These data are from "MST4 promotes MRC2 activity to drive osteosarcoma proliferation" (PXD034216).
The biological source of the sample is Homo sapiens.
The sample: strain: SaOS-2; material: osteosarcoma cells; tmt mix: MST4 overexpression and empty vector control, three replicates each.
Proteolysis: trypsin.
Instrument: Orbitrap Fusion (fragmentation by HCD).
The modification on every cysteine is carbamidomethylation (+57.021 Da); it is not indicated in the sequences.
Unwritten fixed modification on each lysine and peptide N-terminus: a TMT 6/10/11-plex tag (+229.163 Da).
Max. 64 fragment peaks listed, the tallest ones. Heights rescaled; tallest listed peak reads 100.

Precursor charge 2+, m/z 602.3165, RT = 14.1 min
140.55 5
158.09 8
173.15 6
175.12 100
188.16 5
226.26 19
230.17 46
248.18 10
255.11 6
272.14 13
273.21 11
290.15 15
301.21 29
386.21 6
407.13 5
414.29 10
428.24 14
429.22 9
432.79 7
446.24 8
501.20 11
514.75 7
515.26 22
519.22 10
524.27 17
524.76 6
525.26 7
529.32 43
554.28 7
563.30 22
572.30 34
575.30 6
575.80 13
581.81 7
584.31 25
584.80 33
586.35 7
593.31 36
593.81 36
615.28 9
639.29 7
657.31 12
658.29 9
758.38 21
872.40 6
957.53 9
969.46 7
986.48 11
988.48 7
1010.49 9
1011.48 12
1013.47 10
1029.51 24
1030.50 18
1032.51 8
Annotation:
ion	m/z
y1 +R	175.12
y2 +D	290.15
y3 +R	446.24
b1 +A	301.21
b2 +L	414.29
b3 +D	529.32
b6 +GGD	758.38
b8 +RD	1029.51
b8²⁺	515.26
y1-NH3	158.09
y2-H2O	272.14
y3-H2O	428.24
y3-NH3	429.22
y6-H2O	657.31
y6-NH3	658.29
a1	273.21
p-H2O²⁺	593.31
p-NH3²⁺	593.81
cleaved tag	230.17
Top candidate: ALDGGDRDR (99%)
Calculated monoisotopic mass: 1202.6207 Da
Explained intensity: 54%
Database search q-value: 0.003
Protein match: Splicing factor, arginine/serine-rich 19 (SCAF1, Q9H7N4)
Position in protein: 772-780
Stretches of unproven order: G4-D6